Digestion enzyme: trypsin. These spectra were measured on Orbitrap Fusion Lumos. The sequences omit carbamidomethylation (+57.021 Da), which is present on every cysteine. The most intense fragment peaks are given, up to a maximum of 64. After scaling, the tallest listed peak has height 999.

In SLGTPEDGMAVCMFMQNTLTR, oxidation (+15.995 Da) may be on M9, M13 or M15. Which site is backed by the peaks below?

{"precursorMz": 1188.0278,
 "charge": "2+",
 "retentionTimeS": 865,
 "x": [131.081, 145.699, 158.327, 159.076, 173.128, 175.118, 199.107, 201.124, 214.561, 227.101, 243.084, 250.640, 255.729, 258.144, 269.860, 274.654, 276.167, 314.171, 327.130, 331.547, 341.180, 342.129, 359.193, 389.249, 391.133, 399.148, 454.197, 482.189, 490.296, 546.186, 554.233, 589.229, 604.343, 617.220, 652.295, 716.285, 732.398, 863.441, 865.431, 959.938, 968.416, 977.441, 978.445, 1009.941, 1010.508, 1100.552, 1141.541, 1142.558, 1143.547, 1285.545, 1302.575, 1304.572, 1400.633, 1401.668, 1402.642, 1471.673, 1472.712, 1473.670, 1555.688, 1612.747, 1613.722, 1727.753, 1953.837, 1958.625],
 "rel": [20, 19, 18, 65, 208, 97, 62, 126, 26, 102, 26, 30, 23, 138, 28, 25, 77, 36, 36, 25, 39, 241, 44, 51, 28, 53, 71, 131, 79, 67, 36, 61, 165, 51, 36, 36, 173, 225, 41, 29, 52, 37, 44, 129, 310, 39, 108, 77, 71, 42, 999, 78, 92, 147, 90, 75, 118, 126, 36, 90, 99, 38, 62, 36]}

M9 carries the modification: SLGTPEDGM[Oxidation]AVCMFMQNTLTR. Checked against y9 at 1141.541, y11 at 1400.633 and y12 at 1471.673: M9 fits, no fit for M13. The site that agrees with y7 at 863.441, y8 at 1010.508 and y9 at 1141.541 is M9 and not M15.

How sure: 99%
Peaks accounted for:
m/z 173.13: a2
m/z 175.12: y1
m/z 201.12: b2
m/z 258.14: b3
m/z 276.17: y2
m/z 341.18: b4-H2O
m/z 342.13: int PED
m/z 359.19: b4
m/z 389.25: y3
m/z 399.15: int PEDG
m/z 490.30: y4
m/z 546.19: int PEDGM[Oxidation]
m/z 604.34: y5
m/z 617.22: int PEDGM[Oxidation]A
m/z 732.40: y6
m/z 863.44: y7
m/z 1010.51: y8
m/z 1141.54: y9
m/z 1400.63: y11
m/z 1471.67: y12